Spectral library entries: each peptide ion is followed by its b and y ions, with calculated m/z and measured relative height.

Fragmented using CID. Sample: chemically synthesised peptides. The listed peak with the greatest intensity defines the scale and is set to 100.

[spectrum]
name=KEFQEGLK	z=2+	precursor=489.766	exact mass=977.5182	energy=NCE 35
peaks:
147.1128 5.0 "y1"
258.1448 4.0 "b2"
260.1969 2.0 "y2"
317.2183 24.0 "y3"
405.2133 3.0 "b3"
446.2609 8.0 "y4"
574.3195 7.0 "y5"
662.3144 12.0 "b5"
719.3359 4.0 "b6"
721.3879 65.0 "y6"
832.4199 29.0 "b7"
850.4305 100.0 "y7"

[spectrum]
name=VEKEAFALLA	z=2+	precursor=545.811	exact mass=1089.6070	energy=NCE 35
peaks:
203.1390 10.0 "y2"
229.1183 3.0 "b2"
316.2231 3.0 "y3"
357.2133 5.0 "b3"
387.2602 6.0 "y4"
431.7553 2.0 "y8²⁺"
444.7449 16.0 "b8²⁺"
486.2558 2.0 "b4"
501.2870 100.0 "b9²⁺"
534.3286 5.0 "y5"
557.2930 7.0 "b5"
605.3657 1.0 "y6"
704.3614 11.0 "b6"
734.4083 2.0 "y7"
775.3985 11.0 "b7"
862.5033 11.0 "y8"
888.4825 51.0 "b8"

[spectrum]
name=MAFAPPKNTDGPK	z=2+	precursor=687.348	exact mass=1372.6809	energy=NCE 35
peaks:
203.0849 1.0 "b2"
244.1656 3.0 "y2"
301.1870 31.0 "y3"
350.1533 33.0 "b3"
372.1991 2.0 "b7²⁺"
380.2034 2.0 "y7²⁺"
416.2140 3.0 "y4"
421.1904 7.0 "b4"
428.7298 9.0 "y8²⁺"
429.2206 9.0 "b8²⁺"
477.2562 45.0 "y9²⁺"
512.7747 14.0 "y10²⁺"
517.2617 19.0 "y5"
518.2432 5.0 "b5"
565.7686 4.0 "b11²⁺"
586.3090 18.0 "y11²⁺"
614.2950 4.0 "b12²⁺"
615.2960 12.0 "b6"
621.8275 8.0 "y12²⁺"
631.3046 12.0 "y6"
759.3995 3.0 "y7"
856.4523 14.0 "y8"
857.4338 6.0 "b8"
953.5051 100.0 "y9"
1024.5422 9.0 "y10"
1073.5084 31.0 "b10"
1130.5299 2.0 "b11"
1171.6106 3.0 "y11"
1227.5826 2.0 "b12"

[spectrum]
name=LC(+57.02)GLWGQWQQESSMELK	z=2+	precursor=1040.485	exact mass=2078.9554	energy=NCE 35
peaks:
331.1435 9.0 "b3"
389.2395 4.0 "y3"
444.2275 6.0 "b4"
520.2800 5.0 "y4"
607.3120 11.0 "y5"
630.3068 21.0 "b5"
687.3283 6.0 "b6"
694.3440 26.0 "y6"
815.3868 13.0 "b7"
818.8748 19.0 "y13²⁺"
823.3866 21.0 "y7"
875.4169 6.0 "y14²⁺"
903.9276 26.0 "y15²⁺"
951.4452 30.0 "y8"
983.9429 11.0 "y16²⁺"
1001.4662 17.0 "b8"
1079.5038 29.0 "y9"
1129.5248 12.0 "b9"
1257.5834 10.0 "b10"
1265.5830 58.0 "y10"
1386.6260 12.0 "b11"
1393.6416 16.0 "y11"
1450.6631 100.0 "y12"
1473.6580 7.0 "b12"
1560.6899 3.0 "b13"
1636.7424 44.0 "y13"
1691.7305 5.0 "b14"
1749.8265 2.0 "y14"
1806.8479 8.0 "y15"
1820.7731 9.0 "b15"
1933.8572 4.0 "b16"